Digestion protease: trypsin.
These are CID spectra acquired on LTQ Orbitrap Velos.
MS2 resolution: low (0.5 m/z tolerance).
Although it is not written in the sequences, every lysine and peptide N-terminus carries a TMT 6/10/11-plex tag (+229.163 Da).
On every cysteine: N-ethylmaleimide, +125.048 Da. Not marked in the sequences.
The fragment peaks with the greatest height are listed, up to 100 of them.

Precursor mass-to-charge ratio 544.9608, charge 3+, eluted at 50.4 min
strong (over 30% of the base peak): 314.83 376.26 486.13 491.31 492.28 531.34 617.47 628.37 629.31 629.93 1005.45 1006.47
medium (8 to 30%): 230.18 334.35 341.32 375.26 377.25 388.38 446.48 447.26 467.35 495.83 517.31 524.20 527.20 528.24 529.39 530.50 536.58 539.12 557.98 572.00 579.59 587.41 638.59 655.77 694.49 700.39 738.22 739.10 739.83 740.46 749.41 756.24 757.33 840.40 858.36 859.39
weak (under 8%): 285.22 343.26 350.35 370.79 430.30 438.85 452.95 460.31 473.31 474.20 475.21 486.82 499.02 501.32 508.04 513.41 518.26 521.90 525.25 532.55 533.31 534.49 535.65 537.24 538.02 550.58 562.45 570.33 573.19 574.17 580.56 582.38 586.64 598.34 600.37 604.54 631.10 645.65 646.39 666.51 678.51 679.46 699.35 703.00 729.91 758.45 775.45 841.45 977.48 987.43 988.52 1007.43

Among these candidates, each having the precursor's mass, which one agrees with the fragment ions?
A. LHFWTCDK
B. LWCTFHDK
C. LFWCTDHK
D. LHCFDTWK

B fits best.

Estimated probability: 99%
What each peak is:
y1+ +K	376.26
y2+ +D	491.31
y3+ +H	628.37
y3++	314.83
y4+ +F	775.45
y4++	388.38
y5++ +T	438.85
b1+ +L	343.26
b2+ +W	529.39
b4+ +CT	858.36
b5+ +F	1005.45
b6++ +H	572.00
y2-H2O+	473.31
b4-H2O+	840.40
a2+	501.32
prec-H2O+++	539.12
y1+ M+1	377.25
b4+ M+1	859.39